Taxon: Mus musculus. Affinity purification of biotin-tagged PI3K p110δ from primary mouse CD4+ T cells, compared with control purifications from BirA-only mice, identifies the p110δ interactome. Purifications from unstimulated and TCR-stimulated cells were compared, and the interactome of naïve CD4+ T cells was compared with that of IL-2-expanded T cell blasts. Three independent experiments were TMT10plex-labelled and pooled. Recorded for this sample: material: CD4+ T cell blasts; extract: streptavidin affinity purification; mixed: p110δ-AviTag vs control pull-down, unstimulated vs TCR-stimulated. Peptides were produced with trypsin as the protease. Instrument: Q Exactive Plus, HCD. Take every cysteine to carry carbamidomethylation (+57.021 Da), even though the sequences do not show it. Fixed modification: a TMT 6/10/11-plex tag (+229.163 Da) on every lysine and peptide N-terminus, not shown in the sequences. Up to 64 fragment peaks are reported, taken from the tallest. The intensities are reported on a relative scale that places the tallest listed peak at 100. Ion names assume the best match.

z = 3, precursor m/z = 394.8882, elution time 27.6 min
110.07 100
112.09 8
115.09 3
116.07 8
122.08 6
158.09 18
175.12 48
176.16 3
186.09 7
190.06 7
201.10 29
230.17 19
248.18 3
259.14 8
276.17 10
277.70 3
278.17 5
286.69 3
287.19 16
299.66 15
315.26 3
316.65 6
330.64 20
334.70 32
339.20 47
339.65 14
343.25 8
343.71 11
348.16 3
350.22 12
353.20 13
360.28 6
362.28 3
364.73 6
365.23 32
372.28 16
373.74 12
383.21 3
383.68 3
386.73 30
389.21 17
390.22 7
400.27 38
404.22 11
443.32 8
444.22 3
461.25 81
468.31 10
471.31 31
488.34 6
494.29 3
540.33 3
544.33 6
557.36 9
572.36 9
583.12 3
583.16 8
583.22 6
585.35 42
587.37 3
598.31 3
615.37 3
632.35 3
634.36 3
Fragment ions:
175.12  y1 +R
276.17  y2 +T
404.22  y3 +Q
461.25  y4 +G
598.31  y5 +H
299.66  y5^2
287.19  b1 +G
400.27  b2 +L
471.31  b3 +A
585.35  b4 +N
390.22  b6^2 +HG
158.09  y1-NH3
259.14  y2-NH3
444.22  y4-NH3
348.16  y6-NH3^2
383.68  y7-NH3^2
353.20  b5-NH3^2
372.28  a2
443.32  a3
557.36  a4
389.21  p-NH3^3
186.09  int(AN)
110.07  H immonium
112.09  R-NH3 immonium
230.17  whole tag
Assignment: GLANHGQTR (prob. 0.99)
Modifications: only the fixed ones | Formula: C46[13C]4H84N17[15N]O15 | Monoisotopic mass: 1181.6468 Da | Explained intensity: 58% | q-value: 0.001 | From protein: Metastasis-associated protein MTA1 (Mta1, Q8K4B0) | Location: 605-613 | Order taken from the database: none